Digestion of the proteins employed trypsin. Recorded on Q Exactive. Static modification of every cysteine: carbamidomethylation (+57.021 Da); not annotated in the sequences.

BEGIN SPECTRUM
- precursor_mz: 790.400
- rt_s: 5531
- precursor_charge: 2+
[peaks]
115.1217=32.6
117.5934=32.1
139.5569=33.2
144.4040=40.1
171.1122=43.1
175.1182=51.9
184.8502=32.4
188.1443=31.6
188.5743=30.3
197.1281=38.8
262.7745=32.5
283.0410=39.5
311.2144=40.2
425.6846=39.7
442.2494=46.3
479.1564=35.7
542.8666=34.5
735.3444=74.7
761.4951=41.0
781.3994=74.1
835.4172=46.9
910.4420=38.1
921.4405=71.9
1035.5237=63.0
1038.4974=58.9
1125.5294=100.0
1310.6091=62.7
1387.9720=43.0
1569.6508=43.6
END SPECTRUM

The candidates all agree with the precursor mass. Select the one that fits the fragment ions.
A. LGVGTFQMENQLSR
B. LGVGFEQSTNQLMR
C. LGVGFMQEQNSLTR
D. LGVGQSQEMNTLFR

(D)
b and y ions matched to peaks: 3 for A, 3 for B, 3 for C and 7 for D.

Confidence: secure
Ions assigned: b2 at 171.1122, y1 at 175.1182, y6 at 781.3994, y7 at 910.4420, y8 at 1038.4974, y9 at 1125.5294, y11 at 1310.6091